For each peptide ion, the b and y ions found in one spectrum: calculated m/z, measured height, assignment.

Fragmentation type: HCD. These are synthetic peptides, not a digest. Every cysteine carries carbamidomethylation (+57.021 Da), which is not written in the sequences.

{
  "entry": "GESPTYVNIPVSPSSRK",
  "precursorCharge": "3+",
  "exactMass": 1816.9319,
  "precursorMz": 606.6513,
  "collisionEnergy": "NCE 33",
  "peakList": {"187.071": [30, "b2"], "274.103": [7, "b3"], "287.669": [11, "y5(2+)"], "331.185": [11, "y6(2+)"], "390.246": [1, "y3"], "429.246": [24, "y8(2+)"], "477.278": [5, "y4"], "485.788": [2, "y9(2+)"], "542.809": [2, "y10(2+)"], "574.331": [34, "y5"], "592.343": [4, "y11(2+)"], "635.267": [1, "b6"], "661.363": [50, "y6"], "673.875": [3, "y12(2+)"], "724.399": [3, "y13(2+)"], "760.431": [14, "y7"], "772.925": [9, "y14(2+)"], "816.441": [6, "y15(2+)"], "848.378": [2, "b8"], "857.484": [100, "y8"], "970.568": [6, "y9"], "1084.611": [11, "y10"], "1183.679": [4, "y11"], "1346.743": [1, "y12"]}
}

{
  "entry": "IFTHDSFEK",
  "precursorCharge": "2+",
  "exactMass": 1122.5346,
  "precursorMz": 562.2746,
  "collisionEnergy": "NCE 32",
  "peakList": {"147.113": [31, "y1"], "261.160": [34, "b2"], "276.155": [9, "y2"], "362.207": [4, "b3"], "381.674": [47, "y6(2+)"], "432.198": [65, "y7(2+)"], "499.266": [3, "b4"], "505.733": [57, "y8(2+)"], "510.256": [27, "y4"], "614.293": [8, "b5"], "625.283": [42, "y5"], "701.325": [5, "b6"], "762.342": [50, "y6"], "848.394": [6, "b7"], "863.389": [100, "y7"], "977.436": [8, "b8"], "1010.458": [35, "y8"]}
}

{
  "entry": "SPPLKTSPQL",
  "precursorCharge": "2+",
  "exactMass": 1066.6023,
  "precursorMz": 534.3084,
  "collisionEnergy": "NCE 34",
  "peakList": {"132.102": [6, "y1"], "185.092": [47, "b2"], "260.160": [3, "y2"], "282.145": [6, "b3"], "312.689": [1, "b6(2+)"], "357.213": [26, "y3"], "395.229": [3, "b4"], "404.732": [2, "b8(2+)"], "442.266": [9, "y8(2+)"], "444.245": [8, "y4"], "490.792": [22, "y9(2+)"], "523.324": [2, "b5"], "545.293": [2, "y5"], "624.372": [8, "b6"], "673.388": [14, "y6"], "711.404": [7, "b7"], "786.472": [9, "y7"], "883.525": [100, "y8"], "936.515": [4, "b9"]}
}

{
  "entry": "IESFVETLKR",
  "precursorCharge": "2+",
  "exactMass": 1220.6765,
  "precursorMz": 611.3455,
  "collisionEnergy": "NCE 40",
  "peakList": {"175.119": [47, "y1"], "243.134": [50, "b2"], "303.214": [9, "y2"], "330.166": [20, "b3"], "373.232": [4, "y6(2+)"], "416.298": [8, "y3"], "446.766": [3, "y7(2+)"], "477.234": [2, "b4"], "490.282": [3, "y8(2+)"], "517.346": [40, "y4"], "646.388": [64, "y5"], "745.457": [57, "y6"], "892.525": [26, "y7"], "979.557": [100, "y8"], "1108.600": [30, "y9"]}
}

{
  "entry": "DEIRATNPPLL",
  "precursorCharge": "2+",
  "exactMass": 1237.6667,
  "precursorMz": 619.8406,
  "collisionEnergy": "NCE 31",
  "peakList": {"132.102": [3, "y1"], "245.077": [2, "b2"], "342.239": [9, "y3"], "400.698": [12, "b7(2+)"], "439.292": [60, "y4"], "449.225": [18, "b8(2+)"], "497.751": [15, "b9(2+)"], "514.262": [2, "b4"], "554.293": [6, "b10(2+)"], "686.347": [4, "b6"], "800.390": [100, "b7"], "881.520": [1, "y8"], "897.442": [4, "b8"], "1107.579": [6, "b10"]}
}

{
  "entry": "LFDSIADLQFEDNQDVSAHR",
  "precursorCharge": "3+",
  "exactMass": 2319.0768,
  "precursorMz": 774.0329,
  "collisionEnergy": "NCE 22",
  "peakList": {"175.119": [2, "y1"], "261.160": [18, "b2"], "376.187": [10, "b3"], "463.219": [7, "b4"], "470.247": [1, "y4"], "576.303": [6, "b5"], "659.295": [5, "y11(2+)"], "684.342": [2, "y6"], "723.324": [6, "y12(2+)"], "762.367": [4, "b7"], "779.866": [7, "y13(2+)"], "837.379": [20, "y14(2+)"], "872.898": [84, "y15(2+)"], "926.444": [2, "y8"], "929.440": [17, "y16(2+)"], "972.956": [27, "y17(2+)"], "1003.509": [1, "b9"], "1030.469": [100, "y18(2+)"], "1104.004": [14, "y19(2+)"], "1170.513": [1, "y10"], "1317.582": [1, "y11"]}
}

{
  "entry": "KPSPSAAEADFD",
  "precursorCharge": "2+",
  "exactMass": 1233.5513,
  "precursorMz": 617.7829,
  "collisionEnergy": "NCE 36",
  "peakList": {"134.045": [8, "y1"], "226.155": [12, "b2"], "281.113": [37, "y2"], "313.187": [6, "b3"], "320.177": [3, "b7(2+)"], "384.698": [5, "b8(2+)"], "420.217": [1, "b9(2+)"], "497.272": [4, "b5"], "568.309": [23, "b6"], "639.346": [34, "b7"], "768.389": [38, "b8"], "839.426": [15, "b9"], "954.453": [100, "b10"]}
}

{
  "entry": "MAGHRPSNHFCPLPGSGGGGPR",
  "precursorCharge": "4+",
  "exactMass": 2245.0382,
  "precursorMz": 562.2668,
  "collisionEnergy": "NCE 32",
  "peakList": {"165.100": [2, "y3(2+)"], "175.119": [3, "y1"], "203.085": [3, "b2"], "222.122": [2, "y5(2+)"], "329.193": [3, "y3"], "371.186": [30, "y9(2+)"], "386.215": [6, "y4"], "426.201": [2, "b8(2+)"], "432.522": [22, "b11(3+)"], "443.236": [9, "y5"], "464.873": [4, "b12(3+)"], "494.730": [19, "b9(2+)"], "500.258": [15, "y6"], "553.266": [6, "b5"], "568.264": [18, "b10(2+)"], "587.290": [14, "y7"], "644.311": [30, "y8"], "648.280": [72, "b11(2+)"], "696.806": [10, "b12(2+)"], "705.673": [2, "y21(3+)"], "741.364": [100, "y9"], "753.348": [15, "b13(2+)"], "830.385": [3, "b15(2+)"], "851.394": [4, "b8"], "988.453": [4, "b9"], "1135.521": [2, "b10"]}
}

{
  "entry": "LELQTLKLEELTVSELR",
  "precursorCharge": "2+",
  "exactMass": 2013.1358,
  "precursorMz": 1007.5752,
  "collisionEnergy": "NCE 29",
  "peakList": {"243.134": [22, "b2"], "288.203": [22, "y2"], "504.278": [11, "y4"], "585.324": [22, "b5"], "698.408": [11, "b6"], "704.394": [11, "y6"], "817.478": [11, "y7"], "829.970": [22, "y14(2+)"], "886.512": [67, "y15(2+)"], "939.587": [22, "b8"], "946.520": [33, "y8"], "1075.563": [56, "y9"], "1188.647": [100, "y10"], "1316.742": [78, "y11"], "1429.826": [33, "y12"], "1530.874": [33, "y13"]}
}

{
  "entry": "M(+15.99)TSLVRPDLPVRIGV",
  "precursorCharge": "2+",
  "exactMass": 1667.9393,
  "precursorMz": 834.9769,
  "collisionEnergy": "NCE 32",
  "peakList": {"175.108": [2, "y2"], "249.090": [7, "b2"], "288.192": [2, "y3"], "336.122": [1, "b3"], "444.293": [2, "y4"], "449.206": [2, "b4"], "548.275": [1, "b5"], "561.343": [2, "y10(2+)"], "610.877": [2, "y11(2+)"], "640.414": [12, "y6"], "667.419": [3, "y12(2+)"], "691.385": [10, "b12(2+)"], "704.376": [5, "b6"], "710.935": [7, "y13(2+)"], "747.927": [2, "b13(2+)"], "753.498": [100, "y7"], "761.459": [7, "y14(2+)"], "776.437": [2, "b14(2+)"], "916.456": [36, "b8"], "965.578": [30, "y9"], "1029.540": [6, "b9"]}
}

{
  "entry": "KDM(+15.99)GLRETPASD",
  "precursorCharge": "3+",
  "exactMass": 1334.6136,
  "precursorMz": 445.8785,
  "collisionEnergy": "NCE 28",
  "peakList": {"134.045": [45, "y1"], "221.077": [45, "y2"], "244.129": [2, "b2"], "389.167": [1, "y4"], "474.234": [38, "b8(2+)"], "522.761": [6, "b9(2+)"], "558.279": [100, "b10(2+)"], "601.795": [45, "b11(2+)"], "947.461": [2, "b8"]}
}

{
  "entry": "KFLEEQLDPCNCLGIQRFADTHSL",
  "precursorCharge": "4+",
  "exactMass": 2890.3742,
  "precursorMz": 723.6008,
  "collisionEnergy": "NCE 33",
  "peakList": {"110.071": [100, "Imm-H"], "132.102": [23, "y1"], "219.134": [18, "y2"], "276.171": [15, "b2"], "356.193": [29, "y3"], "389.255": [27, "b3"], "457.241": [33, "y4"], "518.297": [26, "b4"], "622.823": [21, "y11(2+)"], "630.298": [52, "y16(3+)"], "647.340": [42, "b5"], "679.365": [18, "y12(2+)"], "759.380": [23, "y13(2+)"], "775.398": [61, "b6"], "816.402": [24, "y14(2+)"], "896.417": [29, "y15(2+)"], "944.943": [67, "y16(2+)"], "946.474": [17, "y8"], "1003.509": [73, "b8"], "1074.533": [12, "y9"], "1244.638": [11, "y11"]}
}

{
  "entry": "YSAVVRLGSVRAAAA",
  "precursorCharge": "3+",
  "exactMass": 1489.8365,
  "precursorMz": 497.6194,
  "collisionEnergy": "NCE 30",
  "peakList": {"161.092": [1, "y2"], "251.103": [9, "b2"], "322.140": [1, "b3"], "486.291": [3, "y10(2+)"], "535.825": [16, "y11(2+)"], "585.359": [28, "y12(2+)"], "620.878": [88, "y13(2+)"], "645.368": [1, "y7"], "664.394": [100, "y14(2+)"], "701.402": [1, "b14(2+)"], "702.389": [2, "y8"], "815.473": [2, "y9"]}
}